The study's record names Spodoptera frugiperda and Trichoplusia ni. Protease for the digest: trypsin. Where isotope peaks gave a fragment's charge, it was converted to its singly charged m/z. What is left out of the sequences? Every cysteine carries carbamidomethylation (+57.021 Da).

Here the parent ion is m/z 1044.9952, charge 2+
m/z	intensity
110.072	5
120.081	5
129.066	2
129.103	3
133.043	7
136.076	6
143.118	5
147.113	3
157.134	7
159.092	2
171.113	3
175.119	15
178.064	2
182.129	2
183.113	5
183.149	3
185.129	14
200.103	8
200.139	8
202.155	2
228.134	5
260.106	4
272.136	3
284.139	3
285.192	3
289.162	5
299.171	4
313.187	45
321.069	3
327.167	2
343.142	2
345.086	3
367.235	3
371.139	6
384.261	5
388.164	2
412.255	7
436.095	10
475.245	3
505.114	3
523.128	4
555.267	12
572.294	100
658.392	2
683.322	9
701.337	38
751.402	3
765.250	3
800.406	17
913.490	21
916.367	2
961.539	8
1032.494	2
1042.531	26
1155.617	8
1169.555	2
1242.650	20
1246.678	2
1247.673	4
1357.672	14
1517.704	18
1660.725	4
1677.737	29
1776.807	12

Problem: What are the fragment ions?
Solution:
m/z 175.119: y1
m/z 289.162: y2
m/z 475.245: y3
m/z 701.337: y5
m/z 800.406: y6
m/z 913.490: y7
m/z 1042.531: y8
m/z 1155.617: y9
m/z 1242.650: y10
m/z 1357.672: y11
m/z 1677.737: y13
m/z 1776.807: y14
m/z 185.129: b2
m/z 313.187: b3
m/z 412.255: b4
m/z 1517.704: b13
m/z 272.136: y2-17
m/z 683.322: y5-18
m/z 1660.725: y13-17
m/z 916.367: b8-18
m/z 157.134: a2
m/z 285.192: a3
m/z 384.261: a4
m/z 200.103: AQ internal
m/z 200.139: QV-28 internal
m/z 228.134: QV internal
m/z 260.106: VC internal
m/z 284.139: PW internal
m/z 299.171: AQV internal
m/z 321.069: CC internal
m/z 388.164: QVC internal
m/z 436.095: CCD internal
m/z 523.128: CCDS internal
m/z 133.043: imm C(cam)
m/z 159.092: imm W

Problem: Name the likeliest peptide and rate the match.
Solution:
- LAQVCCDSLELVEPWNR (confidence 99%)

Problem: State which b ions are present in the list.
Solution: b2, b3, b4 and b13.